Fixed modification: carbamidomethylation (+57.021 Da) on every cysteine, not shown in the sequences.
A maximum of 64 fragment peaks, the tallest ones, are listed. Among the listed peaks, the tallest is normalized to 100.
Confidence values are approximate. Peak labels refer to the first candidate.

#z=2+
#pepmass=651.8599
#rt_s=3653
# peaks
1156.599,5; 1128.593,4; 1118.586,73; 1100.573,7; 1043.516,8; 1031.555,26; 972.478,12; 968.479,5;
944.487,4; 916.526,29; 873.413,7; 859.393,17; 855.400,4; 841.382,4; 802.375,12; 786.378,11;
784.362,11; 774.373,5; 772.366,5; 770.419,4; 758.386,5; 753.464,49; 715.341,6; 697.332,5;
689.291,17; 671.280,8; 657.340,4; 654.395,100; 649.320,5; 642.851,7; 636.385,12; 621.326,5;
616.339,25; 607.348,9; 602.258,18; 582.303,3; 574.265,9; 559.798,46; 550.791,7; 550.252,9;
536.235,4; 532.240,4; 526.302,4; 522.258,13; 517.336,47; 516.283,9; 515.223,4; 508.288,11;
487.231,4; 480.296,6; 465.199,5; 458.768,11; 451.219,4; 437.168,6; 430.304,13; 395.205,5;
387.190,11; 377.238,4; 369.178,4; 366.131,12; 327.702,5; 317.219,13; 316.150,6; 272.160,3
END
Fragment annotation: 317.219 y3, 430.304 y4, 517.336 y5, 654.395 y6, 327.702 y6^2, 753.464 y7, 377.238 y7^2, 916.526 y8, 458.768 y8^2, 1031.555 y9, 516.283 y9^2, 1118.586 y10, 559.798 y10^2, 616.339 y11^2, 272.160 b3, 387.190 b4, 550.252 b5, 649.320 b6, 786.378 b7, 873.413 b8, 1043.516 b10, 522.258 b10^2, 1156.599 b11, 636.385 y6-H2O, 1100.573 y10-H2O, 550.791 y10-H2O^2, 369.178 b4-H2O, 532.240 b5-H2O, 855.400 b8-H2O, 968.479 b9-H2O, 621.326 a6, 758.386 a7, 642.851 p-H2O^2, 316.150 internal LSD, 366.131 internal SDY, 395.205 internal HSLG, 465.199 internal SDYV, 487.231 internal YVHS, 515.223 internal DYVH
Top hit: ALSDYVHSLGLK (99%)
Elemental formula: C59H95N15O18 | Theoretical neutral mass: 1301.6980 Da | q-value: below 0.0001 | Stretches of unproven order: none

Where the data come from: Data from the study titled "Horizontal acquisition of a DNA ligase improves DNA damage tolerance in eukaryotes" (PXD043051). The analysed material came from Adineta vaga. Experimental condition: material: whole animal soluble protein extract. Digestion protease: trypsin. Acquisition was done on timsTOF Pro.